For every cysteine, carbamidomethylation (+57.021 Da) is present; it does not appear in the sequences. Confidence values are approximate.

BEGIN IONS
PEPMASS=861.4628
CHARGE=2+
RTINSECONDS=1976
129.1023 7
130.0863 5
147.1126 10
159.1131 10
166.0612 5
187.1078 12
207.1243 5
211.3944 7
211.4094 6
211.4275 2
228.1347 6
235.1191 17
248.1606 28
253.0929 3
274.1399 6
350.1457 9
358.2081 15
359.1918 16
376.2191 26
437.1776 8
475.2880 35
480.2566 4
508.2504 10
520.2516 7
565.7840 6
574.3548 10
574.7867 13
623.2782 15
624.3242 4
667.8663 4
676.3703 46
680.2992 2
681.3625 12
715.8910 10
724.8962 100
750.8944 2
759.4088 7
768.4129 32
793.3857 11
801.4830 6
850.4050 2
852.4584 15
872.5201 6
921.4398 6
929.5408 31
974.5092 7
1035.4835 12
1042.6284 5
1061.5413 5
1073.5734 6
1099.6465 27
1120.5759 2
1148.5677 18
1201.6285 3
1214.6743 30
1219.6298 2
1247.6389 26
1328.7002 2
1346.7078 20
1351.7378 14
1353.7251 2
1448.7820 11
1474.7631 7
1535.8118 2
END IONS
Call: SVSPHDGLGANLVVQTK
Estimated confidence: near certain, 99%
PTMs: none | Explained intensity: 92% | Bonds covered: 15 of 16 | Source protein: NADH-quinone oxidoreductase (nuoG, Q0KCS4) | Protein positions: 221-237 | Taxon: Cupriavidus necator | Observed mass: 1720.911 Da | Stretches of unproven order: S1-V2
Peak labels: {"724.8962": "y(14) 2+", "676.3703": "y(13) 2+", "475.2880": "y(4)", "768.4129": "y(15) 2+", "929.5408": "y(9)", "1214.6743": "y(12)", "248.1606": "y(2)", "1099.6465": "y(11)", "376.2191": "y(3)", "1247.6389": "b(13)", "1346.7078": "b(14)", "1148.5677": "b(12)", "235.1191": "internal PH", "359.1918": "y(3)-NH3", "623.2782": "b(6)", "852.4584": "precursor-H2O 2+", "358.2081": "y(3)-H2O", "1351.7378": "y(13)", "574.7867": "b(12) 2+", "187.1078": "b(2)", "1035.4835": "b(11)", "793.3857": "b(8)", "1448.7820": "y(14)", "508.2504": "b(5)", "574.3548": "y(5)", "715.8910": "y(14)-H2O 2+", "159.1131": "a(2)", "147.1126": "y(1)", "350.1457": "internal PHD", "437.1776": "internal SPHD", "759.4088": "y(15)-H2O 2+", "1474.7631": "b(15)", "129.1023": "y(1)-H2O", "520.2516": "internal PHDGL", "228.1347": "internal NL", "872.5201": "y(8)", "565.7840": "b(12)-H2O 2+", "801.4830": "y(7)", "274.1399": "b(3)", "921.4398": "b(10)", "130.0863": "y(1)-NH3", "1042.6284": "y(10)", "207.1243": "internal PH-CO", "624.3242": "b(13) 2+", "480.2566": "a(5)", "253.0929": "internal HD", "1328.7002": "b(14)-H2O", "1120.5759": "a(12)", "1535.8118": "y(15)", "680.2992": "b(7)", "850.4050": "b(9)"}

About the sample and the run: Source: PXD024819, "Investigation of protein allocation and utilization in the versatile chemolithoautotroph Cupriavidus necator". organism=Cupriavidus necator H16. The sample: strain: H16 (DSM 428); genome: GCA_000009285.2; material: whole cells; setting: chemostat steady state; medium: minimal medium, ammonium limitation (fructose carbon source); dilution rate: 0.20 per hour. The digest was prepared with trypsin. Mass spectrometer: Q Exactive HF. Fragmentation method: HCD.